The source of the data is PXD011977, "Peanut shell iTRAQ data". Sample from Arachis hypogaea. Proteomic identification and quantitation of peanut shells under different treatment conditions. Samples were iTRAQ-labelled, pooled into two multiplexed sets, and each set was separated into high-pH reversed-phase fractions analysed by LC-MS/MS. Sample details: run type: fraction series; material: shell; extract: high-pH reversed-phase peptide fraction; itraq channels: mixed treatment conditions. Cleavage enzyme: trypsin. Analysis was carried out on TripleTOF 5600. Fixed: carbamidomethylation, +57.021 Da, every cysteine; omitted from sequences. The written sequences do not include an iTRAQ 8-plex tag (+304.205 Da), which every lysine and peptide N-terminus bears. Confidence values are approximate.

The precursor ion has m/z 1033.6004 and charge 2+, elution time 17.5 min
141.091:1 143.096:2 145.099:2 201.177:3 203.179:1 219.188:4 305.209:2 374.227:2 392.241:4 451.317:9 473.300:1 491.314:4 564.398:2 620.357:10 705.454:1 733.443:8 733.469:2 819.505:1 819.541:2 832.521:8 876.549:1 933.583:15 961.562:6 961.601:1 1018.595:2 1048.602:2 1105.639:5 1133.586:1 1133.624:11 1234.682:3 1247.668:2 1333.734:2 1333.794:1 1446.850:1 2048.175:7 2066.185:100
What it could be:
* SVEIVEGN(deam)GGPGTIK, 0.99
PTMs: deamidation on N8; Molecular formula: C76[13C]14H152N22[15N]2O30; Precursor mass error: +16.7 ppm; Bonds covered: 11 of 14; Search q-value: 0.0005; Observed mass: 2065.186 Da
Labelled peaks: y1 (451.32) | y2 (564.40) | y6 (876.55) | y7 (933.58) | y8 (1048.60) | y10 (1234.68) | y11 (1333.73) | b1 (392.24) | b2 (491.31) | b3 (620.36) | b4 (733.44) | b5 (832.52) | b6 (961.56) | b8 (1133.59) | y4-17 (705.45) | b2-18 (473.30)